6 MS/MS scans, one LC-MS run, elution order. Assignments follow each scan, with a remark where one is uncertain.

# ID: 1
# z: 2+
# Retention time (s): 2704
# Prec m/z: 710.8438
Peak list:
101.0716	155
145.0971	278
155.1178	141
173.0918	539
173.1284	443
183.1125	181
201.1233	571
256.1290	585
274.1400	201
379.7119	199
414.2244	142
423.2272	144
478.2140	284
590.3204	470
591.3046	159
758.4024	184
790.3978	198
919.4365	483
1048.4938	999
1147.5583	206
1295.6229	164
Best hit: TATVEEAQISDEK
Estimated probability: 99%
Molecular formula: C58H97N15O26
Matched intensity: 79%
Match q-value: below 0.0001
Protein: Iron-sulfur cluster assembly protein (CHLRE_15g643600v5, A0A2K3CWZ1)
Location: 42-54
Peak labels: 478.2140: y4+ | 591.3046: y5+ | 790.3978: y7+ | 919.4365: y8+ | 1048.4938: y9+ | 1147.5583: y10+ | 173.0918: b2+ | 274.1400: b3+ | 256.1290: b3-H2O+ | 145.0971: a2+ | 173.1284: internal TV-CO | 183.1125: internal TV-H2O | 201.1233: internal TV | 101.0716: imm(Q)

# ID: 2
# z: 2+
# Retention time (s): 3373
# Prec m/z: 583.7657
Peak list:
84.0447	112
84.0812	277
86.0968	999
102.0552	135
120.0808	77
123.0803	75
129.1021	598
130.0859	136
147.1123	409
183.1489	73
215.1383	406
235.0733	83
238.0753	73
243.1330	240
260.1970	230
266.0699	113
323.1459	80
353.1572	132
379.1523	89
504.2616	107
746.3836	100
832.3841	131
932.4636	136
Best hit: M[Oxidation]SGEELEDLK
Estimated probability: 99%
Molecular formula: C47H79N11O21S
Matched intensity: 83%
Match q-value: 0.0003
Protein: Inosine/uridine-preferring nucleoside hydrolase domain-containing protein (CHLRE_06g271050v5, A0A2K3DNB6)
Location: 206-215
Peak labels: 147.1123: y1+ | 260.1970: y2+ | 504.2616: y4+ | 746.3836: y6+ | 932.4636: y8+ | 235.0733: b2+ | 129.1021: y1-H2O+ | 130.0859: y1-NH3+ | 215.1383: internal EL-CO | 243.1330: internal EL | 84.0447: imm(E-H2O) | 84.0812: imm(K-NH3) | 86.0968: imm(L/I) | 102.0552: imm(E)

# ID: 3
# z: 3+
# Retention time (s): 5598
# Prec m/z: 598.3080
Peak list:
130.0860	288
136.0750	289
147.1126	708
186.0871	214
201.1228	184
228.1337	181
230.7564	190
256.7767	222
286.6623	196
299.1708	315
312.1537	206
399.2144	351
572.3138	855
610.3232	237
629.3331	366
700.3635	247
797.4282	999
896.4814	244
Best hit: QGLPDVLEGSPAGPGGSVR
Estimated probability: 90%
Molecular formula: C76H125N23O27
Matched intensity: 63%
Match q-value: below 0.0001
Protein: Mannose-6-phosphate isomerase (CHLRE_02g147650v5, A0A2K3E3M9)
Location: 309-327
Peak labels: 572.3138: y6+ | 286.6623: y6++ | 629.3331: y7+ | 700.3635: y8+ | 797.4282: y9+ | 399.2144: y9++ | 186.0871: b2+ | 299.1708: b3+ | 610.3232: b6+ | 312.1537: internal PDV

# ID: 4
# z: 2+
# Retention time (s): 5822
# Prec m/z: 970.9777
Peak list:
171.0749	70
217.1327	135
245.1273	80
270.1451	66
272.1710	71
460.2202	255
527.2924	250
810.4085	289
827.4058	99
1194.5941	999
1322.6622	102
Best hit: STVPFSQPWTGPEPSAPR
Estimated probability: 90%
Molecular formula: C88H129N23O27
Matched intensity: 100%
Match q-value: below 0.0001
Protein: NADH:ubiquinone oxidoreductase intermediate-associated protein 30 domain-containing protein (CHLRE_05g244800v5, A0A2K3DSB1)
Location: 570-587
Peak labels: 272.1710: y2+ | 527.2924: y5+ | 810.4085: y8+ | 1194.5941: y11+ | 1322.6622: y12+ | 827.4058: y15++ | 171.0749: b2-H2O+ | 270.1451: b3-H2O+ | 217.1327: internal PF-CO | 245.1273: internal PF | 460.2202: internal PFSQ

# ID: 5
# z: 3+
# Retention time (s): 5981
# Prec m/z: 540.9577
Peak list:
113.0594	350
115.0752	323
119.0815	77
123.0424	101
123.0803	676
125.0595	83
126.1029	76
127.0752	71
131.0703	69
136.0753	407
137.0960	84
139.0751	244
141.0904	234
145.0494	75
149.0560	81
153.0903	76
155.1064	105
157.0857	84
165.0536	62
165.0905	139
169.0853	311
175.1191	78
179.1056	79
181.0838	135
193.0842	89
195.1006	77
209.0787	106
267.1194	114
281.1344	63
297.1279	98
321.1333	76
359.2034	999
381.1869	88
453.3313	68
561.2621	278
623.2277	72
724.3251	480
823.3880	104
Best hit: LTLSNVGLVYSDPSR
Estimated probability: 90%
Molecular formula: C71H117N19O24
Matched intensity: 36%
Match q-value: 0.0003
Peak labels: 175.1191: y1+ | 359.2034: y3+ | 561.2621: y5+ | 281.1344: y5++ | 724.3251: y6+ | 823.3880: y7+ | 136.0753: imm(Y)

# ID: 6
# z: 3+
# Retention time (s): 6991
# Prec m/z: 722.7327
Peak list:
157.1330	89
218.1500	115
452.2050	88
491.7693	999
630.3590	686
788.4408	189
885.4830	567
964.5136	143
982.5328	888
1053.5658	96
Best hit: ALGSTVSEVAGVLPPGTPPAFAK
Estimated probability: 60%
Peak labels: 218.1500: y2+ | 630.3590: y6+ | 885.4830: y9+ | 982.5328: y10+ | 491.7693: y10++ | 964.5136: y10-H2O+ | 1053.5658: b12-H2O+ | 157.1330: a2+

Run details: Sampled organism(s): Chlamydomonas reinhardtii. The sample: material: soluble secretome of mating gametes; extract: SDS-PAGE gel slice, tryptic digest. Digested with trypsin. The measurements were made on Orbitrap Fusion.